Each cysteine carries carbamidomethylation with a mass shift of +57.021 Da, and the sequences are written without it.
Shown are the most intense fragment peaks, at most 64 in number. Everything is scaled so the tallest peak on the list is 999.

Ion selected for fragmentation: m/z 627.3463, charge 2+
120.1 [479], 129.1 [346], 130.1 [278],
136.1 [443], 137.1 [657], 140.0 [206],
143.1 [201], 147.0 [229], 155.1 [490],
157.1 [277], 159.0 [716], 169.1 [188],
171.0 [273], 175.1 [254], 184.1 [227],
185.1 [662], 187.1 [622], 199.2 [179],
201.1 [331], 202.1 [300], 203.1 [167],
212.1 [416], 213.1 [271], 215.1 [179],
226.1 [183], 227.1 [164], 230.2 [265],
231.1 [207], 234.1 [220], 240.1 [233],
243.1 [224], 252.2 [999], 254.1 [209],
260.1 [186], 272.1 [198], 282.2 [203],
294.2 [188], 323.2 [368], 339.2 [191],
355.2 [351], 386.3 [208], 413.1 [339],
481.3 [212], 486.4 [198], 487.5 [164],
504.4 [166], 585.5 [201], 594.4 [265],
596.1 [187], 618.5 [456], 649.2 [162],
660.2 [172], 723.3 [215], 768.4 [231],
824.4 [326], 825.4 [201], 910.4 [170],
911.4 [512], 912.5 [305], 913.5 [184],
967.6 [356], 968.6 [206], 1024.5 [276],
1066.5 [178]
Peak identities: 155.1 = y1 +K[Label:13C(6)15N(2)], 252.2 = y2 +P, 323.2 = y3 +A, 481.3 = y5 +SA, 594.4 = y6 +L, 723.3 = y7 +E, 824.4 = y8 +T, 911.4 = y9 +S, 1024.5 = y10 +L, 230.2 = b2 +QT, 660.2 = b6, 137.1 = y1-H2O, 234.1 = y2-H2O, 212.1 = b2-H2O, 618.5 = prec-H2O 2+, 825.4 = y8 isotope, 912.5 = y9 isotope
Top hit: QTLSTELSAAPK[Label:13C(6)15N(2)]
Probability correct: 0.99
Mods: a heavy SILAC label on K12
Theoretical neutral mass: 1252.6754 Da
Bonds covered: 9 of 11
From protein: Selenocysteine insertion sequence-binding protein 2 (SECISBP2, Q96T21)
Precursor neutral mass: 1252.678 Da

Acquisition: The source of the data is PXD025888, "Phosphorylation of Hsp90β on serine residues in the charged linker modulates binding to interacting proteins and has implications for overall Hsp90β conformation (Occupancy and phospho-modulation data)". Sample origin: Homo sapiens. Spectra were acquired on Orbitrap Fusion. Fragments were measured at unit resolution, so match them within 0.5 m/z.